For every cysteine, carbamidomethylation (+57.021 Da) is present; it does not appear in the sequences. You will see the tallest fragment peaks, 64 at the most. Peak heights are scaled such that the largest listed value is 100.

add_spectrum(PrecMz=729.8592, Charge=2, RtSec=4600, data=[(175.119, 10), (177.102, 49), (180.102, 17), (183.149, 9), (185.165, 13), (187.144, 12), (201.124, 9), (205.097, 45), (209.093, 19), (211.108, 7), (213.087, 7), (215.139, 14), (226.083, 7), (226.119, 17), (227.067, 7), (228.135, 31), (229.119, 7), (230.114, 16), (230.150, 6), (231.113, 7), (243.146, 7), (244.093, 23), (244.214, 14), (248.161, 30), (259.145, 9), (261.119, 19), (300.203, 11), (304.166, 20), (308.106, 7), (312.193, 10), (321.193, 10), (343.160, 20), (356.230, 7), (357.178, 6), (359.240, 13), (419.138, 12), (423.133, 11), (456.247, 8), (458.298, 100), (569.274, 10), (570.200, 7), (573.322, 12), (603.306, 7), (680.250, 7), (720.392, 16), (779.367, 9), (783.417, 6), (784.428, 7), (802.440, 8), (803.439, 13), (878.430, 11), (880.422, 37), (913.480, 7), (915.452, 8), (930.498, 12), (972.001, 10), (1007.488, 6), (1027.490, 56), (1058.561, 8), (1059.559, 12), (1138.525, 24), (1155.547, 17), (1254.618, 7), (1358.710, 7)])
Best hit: GFVQFCFDPITK [0.99]
Formula: C69H99N15O18S; Theoretical neutral mass: 1457.7013 Da; Cleavages seen: 8 of 11
Peak labels: a2 (177.10) | IT-CO internal (187.14) | b2 (205.10) | DP internal (213.09) | IT internal (215.14) | VQ internal (228.14) | y2-H2O (230.15) | y2 (248.16) | b3 (304.17) | FC internal (308.11) | PIT internal (312.19) | CFD internal (423.13) | y4 (458.30) | y9-H2O++ (569.27) | FCFD internal (570.20) | y5 (573.32) | y6 (720.39) | y7 (880.42) | y8 (1027.49) | y9-NH3 (1138.53) | y9 (1155.55) | y10 (1254.62)

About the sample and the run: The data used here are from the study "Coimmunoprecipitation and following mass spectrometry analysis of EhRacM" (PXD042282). The sample material stems from Entamoeba histolytica HM-1:IMSS. Experimental condition: strain: HM-1:IMSS; material: trophozoites; genotype: HA-EhRacM overexpression; treatment: DSP crosslinking; medium: BIS medium; extract: anti-HA co-immunoprecipitation eluate. Peptides were produced with trypsin as the protease. Measurements were performed with Orbitrap Fusion Lumos as the instrument.